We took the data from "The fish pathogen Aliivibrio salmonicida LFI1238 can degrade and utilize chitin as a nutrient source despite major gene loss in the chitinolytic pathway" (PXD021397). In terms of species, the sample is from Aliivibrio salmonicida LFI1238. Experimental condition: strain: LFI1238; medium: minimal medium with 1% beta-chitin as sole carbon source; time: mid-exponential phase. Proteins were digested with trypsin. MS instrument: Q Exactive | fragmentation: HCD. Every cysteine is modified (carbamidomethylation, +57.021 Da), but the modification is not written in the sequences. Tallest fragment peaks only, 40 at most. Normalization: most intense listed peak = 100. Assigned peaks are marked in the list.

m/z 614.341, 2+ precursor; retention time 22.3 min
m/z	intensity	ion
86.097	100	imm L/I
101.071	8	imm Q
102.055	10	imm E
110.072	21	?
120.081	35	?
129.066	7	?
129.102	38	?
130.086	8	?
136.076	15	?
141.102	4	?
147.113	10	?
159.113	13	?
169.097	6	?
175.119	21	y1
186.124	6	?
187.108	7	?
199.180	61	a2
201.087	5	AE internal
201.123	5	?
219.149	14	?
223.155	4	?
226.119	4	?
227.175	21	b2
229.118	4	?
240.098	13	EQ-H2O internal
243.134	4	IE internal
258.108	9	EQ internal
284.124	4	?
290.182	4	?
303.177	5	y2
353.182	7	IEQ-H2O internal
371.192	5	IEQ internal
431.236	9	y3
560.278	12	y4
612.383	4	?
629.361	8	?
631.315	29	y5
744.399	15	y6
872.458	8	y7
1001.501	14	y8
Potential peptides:
1. LIEQLAEQQR (0.99)
Elemental formula: C52H90N16O18; Calculated monoisotopic mass: 1226.6619 Da; Intensity explained: 62%; Bond coverage: 8 of 9; Species: Aliivibrio salmonicida